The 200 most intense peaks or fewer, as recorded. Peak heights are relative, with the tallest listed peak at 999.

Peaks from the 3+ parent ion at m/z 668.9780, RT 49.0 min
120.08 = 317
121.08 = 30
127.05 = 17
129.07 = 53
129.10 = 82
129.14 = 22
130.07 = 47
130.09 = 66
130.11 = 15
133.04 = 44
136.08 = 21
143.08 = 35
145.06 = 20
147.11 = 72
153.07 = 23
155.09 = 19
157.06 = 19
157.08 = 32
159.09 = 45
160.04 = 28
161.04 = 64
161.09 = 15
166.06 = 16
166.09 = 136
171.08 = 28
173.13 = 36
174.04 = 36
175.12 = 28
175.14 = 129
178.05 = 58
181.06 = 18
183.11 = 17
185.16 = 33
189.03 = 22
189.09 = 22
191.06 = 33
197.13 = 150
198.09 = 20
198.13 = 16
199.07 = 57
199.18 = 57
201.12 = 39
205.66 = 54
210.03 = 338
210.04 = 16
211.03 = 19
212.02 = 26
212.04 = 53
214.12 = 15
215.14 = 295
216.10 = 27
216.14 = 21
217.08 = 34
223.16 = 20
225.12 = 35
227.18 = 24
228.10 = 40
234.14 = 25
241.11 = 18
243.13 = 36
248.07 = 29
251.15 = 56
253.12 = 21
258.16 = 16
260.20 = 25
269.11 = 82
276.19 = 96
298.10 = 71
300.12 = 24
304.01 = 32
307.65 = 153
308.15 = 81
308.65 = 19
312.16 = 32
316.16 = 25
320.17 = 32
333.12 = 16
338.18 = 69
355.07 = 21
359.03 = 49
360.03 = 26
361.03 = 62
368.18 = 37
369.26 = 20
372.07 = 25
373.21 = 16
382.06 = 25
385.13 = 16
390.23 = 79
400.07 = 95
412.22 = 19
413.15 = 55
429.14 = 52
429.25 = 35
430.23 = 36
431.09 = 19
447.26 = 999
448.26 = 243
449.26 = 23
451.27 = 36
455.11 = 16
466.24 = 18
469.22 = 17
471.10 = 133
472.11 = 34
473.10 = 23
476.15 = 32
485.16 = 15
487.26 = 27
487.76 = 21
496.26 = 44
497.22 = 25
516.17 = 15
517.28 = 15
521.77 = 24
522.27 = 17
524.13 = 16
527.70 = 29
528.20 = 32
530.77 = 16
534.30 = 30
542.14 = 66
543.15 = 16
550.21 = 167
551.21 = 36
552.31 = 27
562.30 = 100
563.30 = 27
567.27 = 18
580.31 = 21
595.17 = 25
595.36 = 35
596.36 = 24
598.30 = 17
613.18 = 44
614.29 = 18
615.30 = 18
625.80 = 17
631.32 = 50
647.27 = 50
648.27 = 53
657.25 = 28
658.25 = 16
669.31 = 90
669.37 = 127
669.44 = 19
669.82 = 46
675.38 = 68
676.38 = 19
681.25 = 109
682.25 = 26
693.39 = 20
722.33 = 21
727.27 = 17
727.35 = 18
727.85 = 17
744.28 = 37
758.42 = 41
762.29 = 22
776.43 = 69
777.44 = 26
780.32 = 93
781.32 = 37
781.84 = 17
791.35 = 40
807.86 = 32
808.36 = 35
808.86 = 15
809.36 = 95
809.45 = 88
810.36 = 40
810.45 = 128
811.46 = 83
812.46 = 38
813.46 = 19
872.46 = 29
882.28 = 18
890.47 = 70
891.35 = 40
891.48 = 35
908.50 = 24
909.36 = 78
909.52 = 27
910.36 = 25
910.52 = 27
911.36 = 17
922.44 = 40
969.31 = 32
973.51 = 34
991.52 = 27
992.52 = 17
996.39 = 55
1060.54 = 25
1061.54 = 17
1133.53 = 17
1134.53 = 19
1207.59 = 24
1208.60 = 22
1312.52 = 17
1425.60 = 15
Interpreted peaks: 166.09 y1 +F, 253.12 y2 +S, 413.15 y3 +C(cam), 550.21 y4 +H, 681.25 y5 +M, 780.32 y6 +V, 909.36 y7 +E, 996.39 y8 +S, 1312.52 y11 +TNT, 1425.60 y12 +L, 781.84 y13++ +H, 243.13 b2 +EI, 580.31 b5 +SIH, 693.39 b6 +L, 891.35 y7-H2O, 225.12 b2-H2O, 312.16 b3-H2O, 562.30 b5-H2O, 675.38 b6-H2O, 776.43 b7-H2O, 890.47 b8-H2O, 991.52 b9-H2O, 496.26 b9-H2O++, 1207.59 b11-H2O, 215.14 a2, 552.31 a5, 320.17 SIH-H2O internal, 338.18 SIH internal, 368.18 VMH internal, 385.13 HC(cam)S internal, 429.14 MHC(cam) internal, 430.23 LTNT internal, 451.27 ISIH internal, 466.24 HLTN internal, 497.22 EVMH internal, 516.17 MHC(cam)S internal, 528.20 VMHC(cam) internal, 120.08 Imm-F, 133.04 Imm-C(cam), 121.08 Imm-F isotope, 216.14 a2 isotope, 551.21 y4 isotope, 563.30 b5-H2O isotope, 676.38 b6-H2O isotope, 682.25 y5 isotope, 777.44 b7-H2O isotope, 781.32 y6 isotope, 891.48 b8-H2O isotope, 910.36 y7 isotope, 911.36 y7 2nd isotope, 992.52 b9-H2O isotope, 1208.60 b11-H2O isotope
Proposed peptide: EISIHLTNTSEVMHC(cam)SF (0.99)
Elemental formula: C85H133N23O29S2
Explained intensity: 28%
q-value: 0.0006
From protein: NACHT, LRR and PYD domains-containing protein 7 (NLRP7, Q8WX94)
Protein positions: 593-609
Observed mass: 2003.912 Da
Peptide ends: one end was not made by the enzyme

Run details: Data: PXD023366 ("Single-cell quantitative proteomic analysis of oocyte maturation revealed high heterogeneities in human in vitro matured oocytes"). The material is from Homo sapiens. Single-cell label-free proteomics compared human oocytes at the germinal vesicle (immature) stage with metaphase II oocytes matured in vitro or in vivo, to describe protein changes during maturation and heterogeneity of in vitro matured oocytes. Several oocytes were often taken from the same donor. The sample: material: oocyte (single cell); time: metaphase II; treatment: in vivo maturation. Peptides were produced with trypsin as the protease. Acquisition details: instrument Q Exactive HF, fragmentation HCD.